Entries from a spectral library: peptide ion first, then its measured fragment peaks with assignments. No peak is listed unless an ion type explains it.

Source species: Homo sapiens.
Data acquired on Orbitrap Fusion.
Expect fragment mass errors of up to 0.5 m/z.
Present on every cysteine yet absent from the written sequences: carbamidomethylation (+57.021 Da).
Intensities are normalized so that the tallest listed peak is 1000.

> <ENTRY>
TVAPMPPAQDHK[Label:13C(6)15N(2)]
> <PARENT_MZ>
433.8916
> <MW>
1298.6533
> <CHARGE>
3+
#	MZ	Rel. Int.	assignment
1	137.09	432	y1-H2O
2	155.09	123	y1
3	173.10	1000	a2
4	201.09	515	b2
5	272.09	64	b3
6	274.11	102	y2-H2O
7	292.20	187	y2
8	369.18	85	b4
9	391.72	100	y7-H2O 2+
10	400.84	167	y7 2+
11	518.22	69	y4-NH3
12	606.31	119	y5
13	685.34	103	y6-H2O
14	703.33	298	y6
15	704.35	94	y6 13C
16	782.33	66	y7-H2O
17	800.37	381	y7
18	801.36	131	y7 13C
END
Estimated probability: 0.99

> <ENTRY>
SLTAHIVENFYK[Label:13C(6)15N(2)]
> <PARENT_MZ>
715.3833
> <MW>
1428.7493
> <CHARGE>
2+
#	MZ	Rel. Int.	assignment
1	136.03	1000	immonium Y
2	155.08	312	y1
3	173.07	840	a2
4	201.11	550	b2
5	284.10	157	b3-H2O
6	318.10	187	y2
7	355.13	131	b4-H2O
8	482.27	192	a5
9	510.25	215	b5
10	529.31	170	y8 2+
11	579.25	112	y4
12	623.37	342	b6
13	708.39	108	y5
14	722.30	118	b7
15	807.38	260	y6
16	808.39	141	y6 13C
17	903.45	311	y7-NH3
18	904.43	121	y7-NH3 13C
19	920.46	234	y7
20	921.51	154	y7 13C
21	965.44	159	b9
22	1057.50	154	y8
23	1112.54	120	b10
24	1229.52	121	y10
END
Estimated probability: 0.99

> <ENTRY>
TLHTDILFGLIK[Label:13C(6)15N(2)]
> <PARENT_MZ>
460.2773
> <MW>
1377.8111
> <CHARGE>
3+
#	MZ	Rel. Int.	assignment
1	120.22	569	immonium F
2	137.13	482	y1-H2O
3	155.12	464	y1
4	187.14	127	a2
5	250.16	85	y2-H2O
6	251.14	119	y2-NH3
7	268.18	506	y2
8	334.19	79	b3-H2O
9	352.19	431	b3
10	353.22	124	b3 13C
11	381.26	114	y3
12	435.23	48	b4-H2O
13	438.32	671	y4
14	439.26	195	y4 13C
15	453.24	97	b4
16	550.26	294	b5-H2O
17	551.28	98	b5-H2O 13C
18	568.28	1000	b5
19	569.24	332	b5 13C
20	585.36	799	y5
21	586.38	256	y5 13C
22	663.31	294	b6-H2O
23	664.33	117	b6-H2O 13C
24	681.32	475	b6
25	682.31	212	b6 13C
26	698.43	164	y6
27	699.44	65	y6 13C
28	794.39	52	b7
END
Estimated probability: 0.99